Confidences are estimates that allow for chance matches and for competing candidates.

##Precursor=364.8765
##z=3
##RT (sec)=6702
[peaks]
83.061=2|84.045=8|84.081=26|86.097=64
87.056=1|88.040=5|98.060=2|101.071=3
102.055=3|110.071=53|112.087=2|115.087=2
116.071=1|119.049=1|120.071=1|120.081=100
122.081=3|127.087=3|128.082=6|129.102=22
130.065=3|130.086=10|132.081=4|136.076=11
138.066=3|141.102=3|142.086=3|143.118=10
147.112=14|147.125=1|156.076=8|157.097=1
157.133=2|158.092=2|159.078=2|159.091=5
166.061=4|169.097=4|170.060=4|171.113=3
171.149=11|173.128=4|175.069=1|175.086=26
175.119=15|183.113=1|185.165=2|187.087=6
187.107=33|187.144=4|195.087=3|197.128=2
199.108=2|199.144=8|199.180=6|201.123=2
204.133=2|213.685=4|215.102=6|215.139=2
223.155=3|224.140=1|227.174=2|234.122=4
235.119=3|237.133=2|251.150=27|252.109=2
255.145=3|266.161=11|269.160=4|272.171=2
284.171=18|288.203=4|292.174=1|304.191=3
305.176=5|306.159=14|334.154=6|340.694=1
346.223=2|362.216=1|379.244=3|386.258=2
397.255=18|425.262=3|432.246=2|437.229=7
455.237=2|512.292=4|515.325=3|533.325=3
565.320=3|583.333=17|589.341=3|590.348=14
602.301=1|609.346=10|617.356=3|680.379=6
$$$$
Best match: DVVVAPSHLR (probable, 90%)
Modifications: none; Molecular formula: C48H81N15O14; Monoisotopic mass: 1091.6087 Da; Protein match: RIMS-binding protein 2 (RIMBP2, A0A2R8M5L9); Location: 564-573; Precursor neutral mass: 1091.608 Da
Peak labels: 86.10: imm. L/I | 88.04: a1 | 110.07: imm. H | 112.09: imm. R-NH3 | 158.09: y1-NH3 | 175.12: y1 | 187.11: a2 | 215.10: b2 | 288.20: y2 | 305.18: y5++ | 340.69: y6++ | 425.26: y3 | 512.29: y4 | 609.35: y5 | 680.38: y6

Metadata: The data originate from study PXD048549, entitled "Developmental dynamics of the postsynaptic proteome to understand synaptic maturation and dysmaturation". Organisms in this study: Callithrix jacchus and Mus musculus. Sample details: health: normal; time: adult; extract: postsynaptic density fraction. Protease used: trypsin. MS2 spectra: HCD, acquired on Q Exactive HF-X.